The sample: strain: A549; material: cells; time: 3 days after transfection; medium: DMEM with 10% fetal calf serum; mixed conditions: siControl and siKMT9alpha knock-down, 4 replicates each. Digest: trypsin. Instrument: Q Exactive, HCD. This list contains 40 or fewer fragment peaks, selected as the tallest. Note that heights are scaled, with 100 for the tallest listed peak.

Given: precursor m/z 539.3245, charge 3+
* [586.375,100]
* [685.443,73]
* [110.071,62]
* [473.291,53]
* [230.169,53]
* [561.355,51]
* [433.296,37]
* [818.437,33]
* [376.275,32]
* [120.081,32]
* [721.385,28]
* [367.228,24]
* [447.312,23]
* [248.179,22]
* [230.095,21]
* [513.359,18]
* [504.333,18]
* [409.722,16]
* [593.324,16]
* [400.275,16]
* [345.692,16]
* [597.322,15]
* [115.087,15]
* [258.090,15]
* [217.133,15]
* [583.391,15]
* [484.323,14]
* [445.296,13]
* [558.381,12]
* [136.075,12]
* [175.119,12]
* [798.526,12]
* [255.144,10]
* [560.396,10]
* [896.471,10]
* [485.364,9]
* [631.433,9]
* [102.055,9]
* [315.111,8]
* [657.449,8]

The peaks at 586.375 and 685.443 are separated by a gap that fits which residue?
The separation is 99.068, consistent with valine (V) at residue mass 99.068.

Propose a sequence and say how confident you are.
[TMT6plex]-SGVIVLPC[Carbamidomethyl]GAGK[TMT6plex]
ID confidence: very strong, 99%

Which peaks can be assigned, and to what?
230.095 PC[Carbamidomethyl]-CO internal, 230.169 cleaved tag, 258.090 PC[Carbamidomethyl] internal, 315.111 PC[Carbamidomethyl]G internal, 376.275 y1, 409.722 y6++, 433.296 y2, 445.296 a3, 473.291 b3, 504.333 y3, 558.381 a4, 561.355 y4, 586.375 b4, 657.449 a5, 685.443 b5, 721.385 y5, 798.526 b6, 818.437 y6

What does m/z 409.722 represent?
What appears at m/z 409.722 is y6++, namely the last 6 residues (PCGAGK), charge 2+.